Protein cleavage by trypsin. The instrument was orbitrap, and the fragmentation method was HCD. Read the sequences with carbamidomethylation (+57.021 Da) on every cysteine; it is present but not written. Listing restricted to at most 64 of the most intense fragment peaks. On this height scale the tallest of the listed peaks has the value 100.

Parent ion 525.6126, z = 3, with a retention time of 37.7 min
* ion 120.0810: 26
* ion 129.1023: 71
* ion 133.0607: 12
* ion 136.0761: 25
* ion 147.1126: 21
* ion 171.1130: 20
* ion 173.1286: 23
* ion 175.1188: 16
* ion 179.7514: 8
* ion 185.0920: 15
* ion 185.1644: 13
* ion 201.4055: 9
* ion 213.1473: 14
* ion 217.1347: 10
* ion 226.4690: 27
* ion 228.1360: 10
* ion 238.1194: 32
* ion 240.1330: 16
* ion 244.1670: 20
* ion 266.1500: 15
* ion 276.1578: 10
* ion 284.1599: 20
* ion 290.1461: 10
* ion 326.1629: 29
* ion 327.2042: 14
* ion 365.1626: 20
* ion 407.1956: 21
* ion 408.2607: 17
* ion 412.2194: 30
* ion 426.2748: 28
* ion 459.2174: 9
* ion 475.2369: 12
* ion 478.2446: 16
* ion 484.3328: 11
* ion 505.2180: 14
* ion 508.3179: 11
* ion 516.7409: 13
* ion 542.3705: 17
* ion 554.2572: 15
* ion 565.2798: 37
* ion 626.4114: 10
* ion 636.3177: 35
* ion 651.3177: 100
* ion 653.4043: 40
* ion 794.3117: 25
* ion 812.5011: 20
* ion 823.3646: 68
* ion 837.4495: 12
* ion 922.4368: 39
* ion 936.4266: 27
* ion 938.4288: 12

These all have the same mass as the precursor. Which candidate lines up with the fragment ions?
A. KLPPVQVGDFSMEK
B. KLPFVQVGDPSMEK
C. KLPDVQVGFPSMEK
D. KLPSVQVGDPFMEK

D fits best. Match counts for b and y ions: 3 for A, 4 for B, 3 for C and 11 for D.

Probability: 99%
Fragment annotation:
  120.08 immonium F
  129.10 y1-H2O
  147.11 y1
  266.15 int(PSV-H2O)
  276.16 y2
  284.16 int(PSV)
  326.16 y5 2+
  327.20 b6 2+
  407.20 y3
  408.26 b4-H2O
  412.22 int(PSVQ)
  426.27 b4
  508.32 b5-NH3
  516.74 y9-H2O 2+
  554.26 y4
  651.32 y5
  653.40 b6
  823.36 y7
  922.44 y8